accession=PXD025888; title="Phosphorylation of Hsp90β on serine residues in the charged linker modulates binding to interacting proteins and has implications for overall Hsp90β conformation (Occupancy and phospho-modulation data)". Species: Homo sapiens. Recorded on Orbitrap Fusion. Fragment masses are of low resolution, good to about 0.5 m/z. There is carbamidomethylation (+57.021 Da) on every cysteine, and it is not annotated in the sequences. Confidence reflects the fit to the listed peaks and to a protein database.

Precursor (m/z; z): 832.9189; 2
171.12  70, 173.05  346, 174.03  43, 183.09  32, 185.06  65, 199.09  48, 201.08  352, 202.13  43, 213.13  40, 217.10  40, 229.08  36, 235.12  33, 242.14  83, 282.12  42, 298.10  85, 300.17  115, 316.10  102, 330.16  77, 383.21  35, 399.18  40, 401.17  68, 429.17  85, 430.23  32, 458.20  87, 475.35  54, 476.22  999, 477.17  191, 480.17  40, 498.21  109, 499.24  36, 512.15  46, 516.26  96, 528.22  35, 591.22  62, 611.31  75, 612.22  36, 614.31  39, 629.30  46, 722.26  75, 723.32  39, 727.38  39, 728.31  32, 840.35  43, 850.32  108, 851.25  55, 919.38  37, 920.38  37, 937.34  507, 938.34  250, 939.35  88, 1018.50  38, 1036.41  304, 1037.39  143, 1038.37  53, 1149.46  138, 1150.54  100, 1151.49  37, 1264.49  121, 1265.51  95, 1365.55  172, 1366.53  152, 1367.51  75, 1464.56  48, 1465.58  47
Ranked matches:
1. SIVTDLVSQMDPHGR(+10.01) (almost certain)
Modified residues: a heavy SILAC label on R15 | Chemical formula: C63[13C]6H115N17[15N]4O24S | Monoisotopic mass: 1663.8227 Da | Matched intensity: 79% | Bond coverage: 12 of 14 | Source protein: Dynamin-like GTPase OPA1, mitochondrial (OPA1, O60313) | Residues: 446-460 | Neutral mass: 1663.823 Da | Residues whose order the peaks leave open: S1-I2, P12-H13
Labelled peaks: 173.05 = a(2)+, 183.09 = b(2)-H2O+, 185.06 = y(1)+, 201.08 = b(2)+, 242.14 = y(2)+, 282.12 = b(3)-H2O+, 300.17 = b(3)+, 383.21 = b(4)-H2O+, 401.17 = b(4)+, 458.20 = y(4)-H2O+, 476.22 = y(4)+, 477.17 = y(4)+ M+1, 498.21 = b(5)-H2O+, 499.24 = b(5)-H2O+ M+1, 516.26 = b(5)+, 591.22 = y(5)+, 611.31 = b(6)-H2O+, 629.30 = b(6)+, 722.26 = y(6)+, 723.32 = y(6)+ M+1, 728.31 = b(7)+, 850.32 = y(7)+, 851.25 = y(7)+ M+1, 919.38 = y(8)-H2O+, 937.34 = y(8)+, 938.34 = y(8)+ M+1, 1018.50 = y(9)-H2O+, 1036.41 = y(9)+, 1037.39 = y(9)+ M+1, 1149.46 = y(10)+, 1150.54 = y(10)+ M+1, 1264.49 = y(11)+, 1265.51 = y(11)+ M+1, 1365.55 = y(12)+, 1366.53 = y(12)+ M+1, 1464.56 = y(13)+, 1465.58 = y(13)+ M+1